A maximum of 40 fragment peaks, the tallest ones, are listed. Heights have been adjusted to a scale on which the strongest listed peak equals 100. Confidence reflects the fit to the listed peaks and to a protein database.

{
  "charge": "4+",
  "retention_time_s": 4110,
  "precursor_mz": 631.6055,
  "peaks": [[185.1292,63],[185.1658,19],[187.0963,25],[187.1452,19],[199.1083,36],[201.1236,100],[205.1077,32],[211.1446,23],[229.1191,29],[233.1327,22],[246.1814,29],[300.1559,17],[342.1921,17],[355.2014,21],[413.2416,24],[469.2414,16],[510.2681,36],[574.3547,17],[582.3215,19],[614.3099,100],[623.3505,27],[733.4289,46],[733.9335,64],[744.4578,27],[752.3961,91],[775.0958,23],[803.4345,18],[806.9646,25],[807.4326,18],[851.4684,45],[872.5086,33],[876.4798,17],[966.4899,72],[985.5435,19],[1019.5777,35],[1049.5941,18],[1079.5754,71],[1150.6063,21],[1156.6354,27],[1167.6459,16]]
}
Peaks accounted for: 246.18 [y2]; 574.35 [y5]; 744.46 [y7]; 872.51 [y8]; 1019.58 [y9]; 1156.64 [y10]; 733.43 [y13^2]; 806.96 [y14^2]; 775.10 [y20^3]; 201.12 [b2]; 469.24 [internal PEKN]; 582.32 [internal PEKNI]; 733.93 [y13^2 isotope]
Call: VTPEKNIEFPLVHFQAVTQVVK [0.90]
Modified residues: none; Molecular formula: C118H187N29O32; Precursor mass error: +1.3 ppm; Share of listed intensity explained: 34%; Bonds covered: 9 of 21; Species: Plasmodium falciparum; Measured neutral mass: 2522.393 Da
Probably mixed in: LALDVEIATYR [z=2] - 185.13 [b2]; 413.24 [b4]; 510.27 [y4]; 623.35 [y5]; 752.40 [y6]; 966.49 [y8]; 1079.58 [y9]; 1150.61 [y10]

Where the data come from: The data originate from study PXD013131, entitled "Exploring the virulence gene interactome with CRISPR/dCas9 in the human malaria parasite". Derived from Plasmodium falciparum 3D7. The study identifies proteins associated with var virulence gene regulatory elements in Plasmodium falciparum by targeting a tagged, catalytically inactive Cas9 to var promoters or introns, cross-linking, and immunoprecipitating chromatin for label-free proteomics. A non-targeted dCas9 strain served as background control, with replicate immunoprecipitations per strain. Formaldehyde cross-linked ring-stage parasites, nuclear chromatin sonicated, anti-HA immunoprecipitation of dCas9-3HA, on-bead trypsin/LysC digestion, C18 StageTip desalting; nanoLC-MS/MS data-dependent label-free on Q Exactive HF-X. Recorded for this sample: strain: 3D7. Proteins were digested with trypsin. Mass spectrometer: Q Exactive HF-X. Fragmentation method: HCD.